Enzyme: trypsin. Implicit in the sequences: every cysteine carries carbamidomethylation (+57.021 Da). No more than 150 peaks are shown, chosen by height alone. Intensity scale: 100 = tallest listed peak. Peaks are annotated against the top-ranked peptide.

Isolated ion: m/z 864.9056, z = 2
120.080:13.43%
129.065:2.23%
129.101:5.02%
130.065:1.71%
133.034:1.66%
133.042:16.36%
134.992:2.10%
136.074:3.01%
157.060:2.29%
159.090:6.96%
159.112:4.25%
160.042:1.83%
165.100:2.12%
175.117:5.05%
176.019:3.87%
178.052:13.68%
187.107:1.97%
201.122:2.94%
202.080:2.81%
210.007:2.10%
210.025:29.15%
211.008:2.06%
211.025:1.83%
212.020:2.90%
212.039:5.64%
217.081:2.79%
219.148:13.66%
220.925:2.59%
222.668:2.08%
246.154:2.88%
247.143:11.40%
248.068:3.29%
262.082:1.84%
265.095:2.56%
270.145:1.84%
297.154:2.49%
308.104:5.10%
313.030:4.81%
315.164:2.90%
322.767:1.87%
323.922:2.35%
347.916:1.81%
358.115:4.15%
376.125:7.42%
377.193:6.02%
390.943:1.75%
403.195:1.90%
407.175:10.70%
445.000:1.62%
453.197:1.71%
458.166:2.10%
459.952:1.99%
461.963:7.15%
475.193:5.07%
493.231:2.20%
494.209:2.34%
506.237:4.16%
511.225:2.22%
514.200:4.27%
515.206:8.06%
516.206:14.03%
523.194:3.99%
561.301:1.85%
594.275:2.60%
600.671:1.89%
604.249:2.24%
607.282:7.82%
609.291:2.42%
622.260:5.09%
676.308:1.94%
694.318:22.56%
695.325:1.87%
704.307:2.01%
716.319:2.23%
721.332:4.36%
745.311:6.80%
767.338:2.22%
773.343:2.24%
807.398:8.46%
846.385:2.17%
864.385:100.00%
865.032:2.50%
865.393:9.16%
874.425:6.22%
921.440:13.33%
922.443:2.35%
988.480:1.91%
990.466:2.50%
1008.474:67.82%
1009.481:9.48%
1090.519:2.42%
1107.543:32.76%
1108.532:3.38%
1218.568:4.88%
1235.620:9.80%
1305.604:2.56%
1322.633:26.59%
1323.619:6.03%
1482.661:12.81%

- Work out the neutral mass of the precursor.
  Neutral mass = 2 × (m/z − 1.00728) = 1727.797 Da.

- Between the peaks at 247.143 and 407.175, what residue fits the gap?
  The peaks are 160.032 apart, matching cysteine (C) with carbamidomethylation with residue mass 160.031.

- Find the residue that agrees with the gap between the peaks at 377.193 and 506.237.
  The gap amounts to 129.044; the matching residue is glutamate (E) at residue mass 129.043.

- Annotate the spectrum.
  y1 175.12; y2 246.15; y3 377.19; y4 506.24; y5 607.28; y6 694.32; y7 807.40; y8 921.44; y9 1008.47; y10 1107.54; y12 1322.63; y13 1482.66; b2 247.14; b3 407.18; b4 494.21; b5 622.26; b6 721.33; y6-H2O 676.31; y9-H2O 990.47; y10-NH3 1090.52; y11-NH3 1218.57; y11-H2O^2 609.29; y12-NH3 1305.60; b5-H2O 604.25; b6-NH3 704.31; a2 219.15; int. VS-CO 159.11; int. VS 187.11; int. LS 201.12; int. SN 202.08; int. CS 248.07; int. SQV-H2O 297.15; int. FC 308.10; int. SQV 315.16; int. CSQ-H2O 358.12; int. CSQ 376.13; int. CSQV 475.19; int. FCSQ 523.19; Imm-F 120.08; Imm-C(cam) 133.04; y6 M+1 695.33; y8 M+1 922.44; y9 M+1 1009.48

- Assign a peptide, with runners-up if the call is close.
  VFCSQVSNLSTEMAR
Confidence: secure